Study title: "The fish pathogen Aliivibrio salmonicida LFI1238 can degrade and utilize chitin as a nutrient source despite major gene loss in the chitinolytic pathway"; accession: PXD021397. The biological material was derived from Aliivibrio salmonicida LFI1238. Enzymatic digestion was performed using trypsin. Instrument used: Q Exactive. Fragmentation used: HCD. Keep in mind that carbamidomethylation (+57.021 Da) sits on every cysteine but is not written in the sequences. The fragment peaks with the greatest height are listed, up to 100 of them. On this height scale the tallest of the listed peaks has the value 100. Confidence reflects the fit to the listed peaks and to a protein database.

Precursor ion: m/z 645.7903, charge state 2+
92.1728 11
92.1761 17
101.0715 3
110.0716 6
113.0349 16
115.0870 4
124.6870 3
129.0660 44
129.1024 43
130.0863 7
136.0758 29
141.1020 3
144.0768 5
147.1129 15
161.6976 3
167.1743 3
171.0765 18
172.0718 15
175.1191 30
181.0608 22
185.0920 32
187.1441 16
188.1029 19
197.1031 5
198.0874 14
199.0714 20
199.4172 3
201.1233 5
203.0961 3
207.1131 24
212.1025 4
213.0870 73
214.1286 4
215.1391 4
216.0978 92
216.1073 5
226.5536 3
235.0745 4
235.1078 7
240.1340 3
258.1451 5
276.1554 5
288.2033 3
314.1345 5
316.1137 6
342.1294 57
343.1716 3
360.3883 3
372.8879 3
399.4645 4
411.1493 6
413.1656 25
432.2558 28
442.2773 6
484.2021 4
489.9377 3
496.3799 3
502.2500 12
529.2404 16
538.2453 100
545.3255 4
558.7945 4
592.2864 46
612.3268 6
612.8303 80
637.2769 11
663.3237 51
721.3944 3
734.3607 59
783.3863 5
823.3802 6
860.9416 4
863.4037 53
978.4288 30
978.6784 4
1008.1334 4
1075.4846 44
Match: TNPDEAACGSLR
Assignment confidence: 99%
Theoretical neutral mass: 1289.5670 Da | Error: -0.7 ppm | Bonds covered: 9 of 11 | Organism: Aliivibrio salmonicida | Observed mass: 1289.566 Da | Order not shown by the fragments: T1-N2, G9-S10
Ion assignments: 175.1191 -> y1 +R | 288.2033 -> y2 +L | 432.2558 -> y4 +GS | 592.2864 -> y5 +C | 663.3237 -> y6 +A | 734.3607 -> y7 +A | 863.4037 -> y8 +E | 978.4288 -> y9 +D | 1075.4846 -> y10 +P | 538.2453 -> y10^2 | 216.0978 -> b2 +TN | 529.2404 -> y10-H2O^2 | 198.0874 -> b2-H2O | 199.0714 -> b2-NH3 | 411.1493 -> b4-NH3 | 188.1029 -> a2 | 637.2769 -> precursor-NH3^2 | 185.0920 -> int. PD-CO | 201.1233 -> int. SL | 212.1025 -> int. NP | 213.0870 -> int. PD | 240.1340 -> int. GSL-H2O | 258.1451 -> int. GSL | 316.1137 -> int. DEA | 342.1294 -> int. PDE | 413.1656 -> int. PDEA | 484.2021 -> int. PDEAA